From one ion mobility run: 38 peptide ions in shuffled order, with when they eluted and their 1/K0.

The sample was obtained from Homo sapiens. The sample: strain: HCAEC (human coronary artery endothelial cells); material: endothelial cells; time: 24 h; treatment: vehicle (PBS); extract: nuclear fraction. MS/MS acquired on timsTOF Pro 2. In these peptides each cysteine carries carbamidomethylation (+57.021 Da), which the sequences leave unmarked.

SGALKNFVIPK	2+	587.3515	22.3	0.930
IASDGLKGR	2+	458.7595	8.0	0.832
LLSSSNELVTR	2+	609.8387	19.9	0.909
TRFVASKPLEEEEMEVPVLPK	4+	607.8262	34.5	0.896
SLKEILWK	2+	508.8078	24.3	0.845
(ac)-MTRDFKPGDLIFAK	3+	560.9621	40.4	0.802
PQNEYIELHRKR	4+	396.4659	8.7	0.701
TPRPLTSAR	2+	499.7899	8.2	0.869
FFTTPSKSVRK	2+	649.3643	9.9	0.976
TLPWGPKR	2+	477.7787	14.7	0.798
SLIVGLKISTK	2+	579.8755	28.1	0.929
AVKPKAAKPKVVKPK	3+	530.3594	7.5	0.917
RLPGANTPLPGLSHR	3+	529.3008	19.9	0.857
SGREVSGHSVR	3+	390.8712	7.1	0.735
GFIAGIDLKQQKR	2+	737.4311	20.4	1.050
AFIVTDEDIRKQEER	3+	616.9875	19.9	0.878
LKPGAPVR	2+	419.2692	8.4	0.782
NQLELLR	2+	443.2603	22.7	0.805
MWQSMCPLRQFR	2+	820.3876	30.5	1.073
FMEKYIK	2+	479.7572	15.2	0.823
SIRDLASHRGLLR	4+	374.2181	16.7	0.724
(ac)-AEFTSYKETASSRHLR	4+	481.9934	17.0	0.750
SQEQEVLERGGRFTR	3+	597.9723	14.5	0.839
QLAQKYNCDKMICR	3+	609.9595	11.7	0.854
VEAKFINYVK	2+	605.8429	20.8	0.937
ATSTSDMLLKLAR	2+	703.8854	29.5	1.019
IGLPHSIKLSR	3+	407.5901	20.7	0.776
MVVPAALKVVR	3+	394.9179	27.6	0.783
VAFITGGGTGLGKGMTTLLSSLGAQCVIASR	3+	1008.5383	51.0	1.280
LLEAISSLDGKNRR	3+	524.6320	20.9	0.802
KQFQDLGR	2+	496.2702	9.5	0.843
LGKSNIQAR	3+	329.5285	7.8	0.690
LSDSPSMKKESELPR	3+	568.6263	11.6	0.845
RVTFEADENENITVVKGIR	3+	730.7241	26.2	0.938
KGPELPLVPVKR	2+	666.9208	21.2	0.954
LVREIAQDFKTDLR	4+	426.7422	26.7	0.771
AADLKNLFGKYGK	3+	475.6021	24.1	0.781
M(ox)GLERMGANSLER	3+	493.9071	14.8	0.753